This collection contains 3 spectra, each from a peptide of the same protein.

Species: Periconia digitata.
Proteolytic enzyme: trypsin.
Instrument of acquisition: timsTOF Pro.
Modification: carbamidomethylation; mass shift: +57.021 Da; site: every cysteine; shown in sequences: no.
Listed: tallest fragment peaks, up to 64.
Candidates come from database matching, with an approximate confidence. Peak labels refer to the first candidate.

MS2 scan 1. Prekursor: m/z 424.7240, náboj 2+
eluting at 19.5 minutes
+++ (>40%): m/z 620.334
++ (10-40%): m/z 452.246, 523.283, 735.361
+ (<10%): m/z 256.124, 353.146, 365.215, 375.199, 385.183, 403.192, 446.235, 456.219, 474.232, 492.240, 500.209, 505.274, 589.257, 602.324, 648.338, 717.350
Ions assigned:
m/z 365.215: y3
m/z 452.246: y4
m/z 523.283: y5
m/z 620.334: y6
m/z 735.361: y7
m/z 505.274: y5-H2O
m/z 602.324: y6-H2O
m/z 717.350: y7-H2O
m/z 403.192: internal-PASF
m/z 474.232: internal-PASFA
Candidate peptides:
- IDPASFAK | 99%

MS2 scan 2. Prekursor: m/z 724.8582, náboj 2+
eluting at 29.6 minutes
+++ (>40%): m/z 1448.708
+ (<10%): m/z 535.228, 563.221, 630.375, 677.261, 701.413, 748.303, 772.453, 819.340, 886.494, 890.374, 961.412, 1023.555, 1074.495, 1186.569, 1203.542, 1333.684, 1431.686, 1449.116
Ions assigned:
m/z 630.375: y6
m/z 701.413: y7
m/z 772.453: y8
m/z 886.494: y9
m/z 1023.555: y10
m/z 1333.684: y12
m/z 563.221: b4
m/z 677.261: b5
m/z 748.303: b6
m/z 819.340: b7
m/z 890.374: b8
m/z 961.412: b9
m/z 1074.495: b10
m/z 1203.542: b11
m/z 535.228: a4
m/z 1448.708: precursor
Candidate peptides:
- DFYHNAAAALEVK | 99%

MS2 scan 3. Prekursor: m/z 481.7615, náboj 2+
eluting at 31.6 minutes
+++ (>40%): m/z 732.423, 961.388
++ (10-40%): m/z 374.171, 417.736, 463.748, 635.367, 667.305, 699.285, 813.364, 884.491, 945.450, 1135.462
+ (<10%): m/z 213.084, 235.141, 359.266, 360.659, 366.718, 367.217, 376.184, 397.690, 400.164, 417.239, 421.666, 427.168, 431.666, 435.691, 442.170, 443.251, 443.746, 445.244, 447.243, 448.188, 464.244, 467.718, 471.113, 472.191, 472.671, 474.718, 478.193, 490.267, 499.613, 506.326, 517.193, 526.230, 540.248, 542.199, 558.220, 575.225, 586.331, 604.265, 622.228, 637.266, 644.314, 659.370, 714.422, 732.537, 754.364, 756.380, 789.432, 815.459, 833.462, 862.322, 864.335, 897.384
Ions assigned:
m/z 359.266: y3
m/z 506.326: y4
m/z 635.367: y5
m/z 732.423: y6
m/z 366.718: y6²⁺
m/z 833.462: y7
m/z 417.239: y7²⁺
m/z 604.265: b5
m/z 714.422: y6-H2O
m/z 815.459: y7-H2O
m/z 213.084: b2-H2O
m/z 374.171: internal-PEF
m/z 376.184: internal-EFV
Candidate peptides:
- [Acetyl]-STPEFVIK | 99%

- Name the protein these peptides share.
  Mitochondrial outer membrane protein porin (PDIGIT_LOCUS11759, A0A9W4XNQ1).

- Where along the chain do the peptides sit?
  STPEFVIK (2-9), DFYHNAAAALEVK (35-47), IDPASFAK (243-250).

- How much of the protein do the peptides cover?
  Sequence coverage: 29/299 residues, 10%.